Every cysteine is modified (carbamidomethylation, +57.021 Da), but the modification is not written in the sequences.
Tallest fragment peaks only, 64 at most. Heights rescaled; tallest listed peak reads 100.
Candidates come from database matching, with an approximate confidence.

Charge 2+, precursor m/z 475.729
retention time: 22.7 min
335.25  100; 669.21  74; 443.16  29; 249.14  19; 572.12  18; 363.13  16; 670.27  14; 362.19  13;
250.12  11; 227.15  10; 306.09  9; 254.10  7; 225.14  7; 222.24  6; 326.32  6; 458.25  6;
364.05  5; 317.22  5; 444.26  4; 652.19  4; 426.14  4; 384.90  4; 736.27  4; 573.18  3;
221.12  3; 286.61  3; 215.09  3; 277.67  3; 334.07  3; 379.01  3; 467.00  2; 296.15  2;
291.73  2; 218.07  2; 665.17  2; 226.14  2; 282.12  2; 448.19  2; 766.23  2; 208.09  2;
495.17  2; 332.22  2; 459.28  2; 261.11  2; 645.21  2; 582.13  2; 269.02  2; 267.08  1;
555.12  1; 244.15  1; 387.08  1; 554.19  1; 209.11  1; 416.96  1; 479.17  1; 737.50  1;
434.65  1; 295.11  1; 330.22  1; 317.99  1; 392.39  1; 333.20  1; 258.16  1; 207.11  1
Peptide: (pyro)-QAVPEHMR (very high, 99%)
Monoisotopic mass: 949.4440 Da
Bonds covered: 4 of 7
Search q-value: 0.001
Protein match: N-acetylcysteine deacetylase (scmP, P54955)
Location: 262-269
Neutral mass: 949.443 Da
Stretches of unproven order: Q1-V3, M7-R8
Fragment assignments: {"y2 +MR": 306.09, "y3 +H": 443.16, "y4 +E": 572.12, "y4²⁺": 286.61, "y5 +P": 669.21, "y5²⁺": 335.25, "b3 +(pyro)-QAV": 282.12, "b4 +P": 379.01, "y3-NH3": 426.14, "y5-NH3": 652.19, "b4-NH3": 362.19, "a3": 254.10, "y3+i": 444.26, "y4+i": 573.18, "y5+i": 670.27}

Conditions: The sample material stems from Bacillus subtilis subsp. subtilis NCIB 3610 = ATCC 6051 = DSM 10. Conditions of this sample: strain: NCIB 3610; material: pellicle biofilm cells; time: 32 h. Proteolysis: trypsin. Fragmentation: HCD. Fragment tolerance: 0.5 m/z.